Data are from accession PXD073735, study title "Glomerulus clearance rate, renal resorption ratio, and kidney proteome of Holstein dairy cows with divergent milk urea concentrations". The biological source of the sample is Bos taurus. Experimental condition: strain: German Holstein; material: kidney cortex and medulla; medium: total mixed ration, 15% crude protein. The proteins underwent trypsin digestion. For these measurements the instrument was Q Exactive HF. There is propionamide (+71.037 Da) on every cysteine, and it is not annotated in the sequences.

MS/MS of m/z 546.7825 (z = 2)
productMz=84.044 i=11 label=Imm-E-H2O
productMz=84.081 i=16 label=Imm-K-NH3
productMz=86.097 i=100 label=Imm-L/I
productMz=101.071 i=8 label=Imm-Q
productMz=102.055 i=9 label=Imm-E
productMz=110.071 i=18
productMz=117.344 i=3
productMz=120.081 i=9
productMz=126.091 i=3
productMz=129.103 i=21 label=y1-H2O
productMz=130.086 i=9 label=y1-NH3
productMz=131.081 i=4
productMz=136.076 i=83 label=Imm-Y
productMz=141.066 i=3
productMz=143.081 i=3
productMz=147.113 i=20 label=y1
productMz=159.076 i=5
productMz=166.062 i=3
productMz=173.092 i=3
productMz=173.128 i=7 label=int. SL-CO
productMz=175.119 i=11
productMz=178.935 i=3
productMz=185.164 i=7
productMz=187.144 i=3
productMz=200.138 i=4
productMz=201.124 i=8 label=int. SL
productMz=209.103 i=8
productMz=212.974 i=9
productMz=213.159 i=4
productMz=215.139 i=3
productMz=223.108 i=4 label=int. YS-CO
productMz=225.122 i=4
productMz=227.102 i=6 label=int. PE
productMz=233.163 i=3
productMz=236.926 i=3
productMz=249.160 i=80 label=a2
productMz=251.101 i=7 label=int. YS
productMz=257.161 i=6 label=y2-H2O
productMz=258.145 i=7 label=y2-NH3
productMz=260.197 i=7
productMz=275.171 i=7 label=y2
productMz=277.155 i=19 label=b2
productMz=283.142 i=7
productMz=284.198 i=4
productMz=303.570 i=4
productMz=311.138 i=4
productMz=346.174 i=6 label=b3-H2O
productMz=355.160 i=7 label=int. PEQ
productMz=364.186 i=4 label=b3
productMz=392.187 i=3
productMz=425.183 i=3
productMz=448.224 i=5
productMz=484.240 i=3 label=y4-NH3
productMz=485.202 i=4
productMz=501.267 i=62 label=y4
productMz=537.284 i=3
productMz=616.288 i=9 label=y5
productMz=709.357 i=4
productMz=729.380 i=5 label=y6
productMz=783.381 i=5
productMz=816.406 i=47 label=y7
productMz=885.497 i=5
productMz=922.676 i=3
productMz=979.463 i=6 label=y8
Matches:
1. LYSLDPEQK (0.99)
Mods: none | Elemental formula: C49H77N11O17 | Precursor error: +0.5 ppm | Share of listed intensity explained: 76% | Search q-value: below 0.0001 | From protein: AP-3 complex subunit beta-1 (AP3B1, Q32PG1) | Species: Bos taurus | Stretches of unproven order: P6-E7